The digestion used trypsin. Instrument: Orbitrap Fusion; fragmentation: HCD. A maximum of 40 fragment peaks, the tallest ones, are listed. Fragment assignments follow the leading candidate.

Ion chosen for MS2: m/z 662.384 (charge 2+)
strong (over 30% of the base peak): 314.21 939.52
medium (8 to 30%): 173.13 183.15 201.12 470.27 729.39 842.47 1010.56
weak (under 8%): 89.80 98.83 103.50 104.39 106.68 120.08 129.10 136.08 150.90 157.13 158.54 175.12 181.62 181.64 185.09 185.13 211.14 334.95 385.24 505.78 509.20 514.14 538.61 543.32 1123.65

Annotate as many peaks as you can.
* 175.12 = y1+ +R
* 729.39 = y7+
* 842.47 = y8+ +I
* 939.52 = y9+ +P
* 470.27 = y9++
* 1010.56 = y10+ +A
* 505.78 = y10++
* 1123.65 = y11+ +L
* 201.12 = b2+ +SL
* 314.21 = b3+ +L
* 385.24 = b4+ +A
* 173.13 = a2+
* 157.13 = int(LA-CO)
* 183.15 = int(PI-CO)
* 185.13 = int(LA)
* 211.14 = int(PI)

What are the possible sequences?
SLLAPIGEATPVR
Conf.: very strong, 99%